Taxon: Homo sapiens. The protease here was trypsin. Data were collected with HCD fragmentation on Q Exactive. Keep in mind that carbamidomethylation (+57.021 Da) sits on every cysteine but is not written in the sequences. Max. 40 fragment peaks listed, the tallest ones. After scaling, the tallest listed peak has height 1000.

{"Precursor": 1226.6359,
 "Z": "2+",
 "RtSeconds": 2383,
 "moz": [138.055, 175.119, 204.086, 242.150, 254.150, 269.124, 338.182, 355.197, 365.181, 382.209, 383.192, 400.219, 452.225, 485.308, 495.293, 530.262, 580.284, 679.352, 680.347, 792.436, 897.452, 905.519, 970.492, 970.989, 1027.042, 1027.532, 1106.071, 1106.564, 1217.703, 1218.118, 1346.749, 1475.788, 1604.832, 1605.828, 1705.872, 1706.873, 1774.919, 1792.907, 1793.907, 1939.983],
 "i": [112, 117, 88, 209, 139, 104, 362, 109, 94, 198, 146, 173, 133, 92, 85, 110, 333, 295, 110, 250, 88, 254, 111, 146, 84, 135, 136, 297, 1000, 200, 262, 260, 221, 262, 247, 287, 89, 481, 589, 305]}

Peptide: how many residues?
It contains 21 residues.

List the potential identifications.
1. LQGTLFSTEEEPSKLLVQNYR (0.99)

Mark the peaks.
175.119: y1, 242.150: b2, 338.182: y2, 382.209: b4-H2O, 383.192: b4-NH3, 400.219: b4, 452.225: y3, 495.293: b5-H2O, 580.284: y4, 679.352: y5, 792.436: y6, 905.519: y7, 970.492: y16²⁺, 970.989: y16²⁺ iso1, 1027.042: y17²⁺, 1106.071: y19²⁺, 1106.564: y19²⁺ iso1, 1217.703: y10, 1218.118: parent-NH3²⁺, 1346.749: y11, 1475.788: y12, 1604.832: y13, 1605.828: y13 iso1, 1705.872: y14, 1706.873: y14 iso1, 1792.907: y15, 1793.907: y15 iso1, 1939.983: y16

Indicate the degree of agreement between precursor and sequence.
Computed m/z 1226.6396, giving -3.0 ppm error.

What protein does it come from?
Carbonic anhydrase 14 (CA14, Q9ULX7), residues 244 to 264.

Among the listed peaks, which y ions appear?
y1, y2, y3, y4, y5, y6, y7, y10, y11, y12, y13, y14, y15, y16, y17 and y19.

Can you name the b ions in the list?
b2 and b4.